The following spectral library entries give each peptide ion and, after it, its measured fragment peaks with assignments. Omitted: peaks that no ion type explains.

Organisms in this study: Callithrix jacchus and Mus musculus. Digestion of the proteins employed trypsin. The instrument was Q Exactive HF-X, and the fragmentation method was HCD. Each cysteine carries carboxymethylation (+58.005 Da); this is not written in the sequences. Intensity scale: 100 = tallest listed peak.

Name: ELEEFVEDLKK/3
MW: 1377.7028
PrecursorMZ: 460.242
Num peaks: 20
102.055 43 a1
120.081 100 imm(F)
129.102 62 y1-H2O
130.086 28 y1-NH3
147.112 34 y1
215.139 23 a2
225.123 19 b2-H2O
243.133 6 b2
275.208 11 y2
307.678 6 y5-H2O^2
344.144 5 internal-VED
354.166 5 b3-H2O
366.220 6 y6^2
388.291 12 y3
495.268 5 y8-H2O^2
503.317 15 y4
614.355 9 y5-H2O
632.361 36 y5
731.429 18 y6
878.497 8 y7
Confidence: confident

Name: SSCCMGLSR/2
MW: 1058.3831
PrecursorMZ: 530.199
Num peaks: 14
86.097 100 imm(L/I)
104.053 9 imm(M)
112.087 7 imm(R-NH3)
147.076 37 a2
158.092 10 y1-NH3
175.071 26 b2
175.119 47 y1
262.151 12 y2
318.074 17 b3-H2O
375.233 6 y3
432.256 50 y4
563.296 32 y5
724.309 29 y6
885.323 23 y7
Confidence: confident